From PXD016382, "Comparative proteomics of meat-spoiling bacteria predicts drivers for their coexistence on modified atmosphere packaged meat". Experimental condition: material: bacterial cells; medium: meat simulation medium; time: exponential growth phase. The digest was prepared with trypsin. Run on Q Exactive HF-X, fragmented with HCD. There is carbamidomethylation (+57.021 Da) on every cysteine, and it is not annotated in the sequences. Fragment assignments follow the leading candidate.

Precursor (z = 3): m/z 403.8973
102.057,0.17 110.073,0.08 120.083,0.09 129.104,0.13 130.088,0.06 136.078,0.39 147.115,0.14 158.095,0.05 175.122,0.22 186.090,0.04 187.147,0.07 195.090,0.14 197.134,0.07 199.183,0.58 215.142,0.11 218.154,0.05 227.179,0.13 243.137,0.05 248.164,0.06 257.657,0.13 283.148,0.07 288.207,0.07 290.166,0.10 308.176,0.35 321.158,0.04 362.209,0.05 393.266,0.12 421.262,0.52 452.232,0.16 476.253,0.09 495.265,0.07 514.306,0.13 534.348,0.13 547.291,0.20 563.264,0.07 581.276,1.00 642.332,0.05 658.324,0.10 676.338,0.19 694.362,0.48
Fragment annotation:
y1: 147.115
y2: 248.164
y3: 362.209
y4: 476.253
y5: 547.291
y6: 676.338
b2: 195.090
b3: 308.176
b4: 421.262
b5: 534.348
y1-H2O: 129.104
y1-NH3: 130.088
y6-H2O: 658.324
b3-H2O: 290.166
a4: 393.266
immonium E: 102.057
immonium H: 110.073
Ranked matches:
  HGLILEANNTK: 0.99
Mods: none; Chemical formula: C52H88N16O17; Calculated monoisotopic mass: 1208.6513 Da; Error: +15.5 ppm; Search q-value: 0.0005; Source protein: Reactive intermediate/imine deaminase (CKN69_06520, A0A7Z8D192); Position in protein: 288-298; Residues whose order the peaks leave open: H1-G2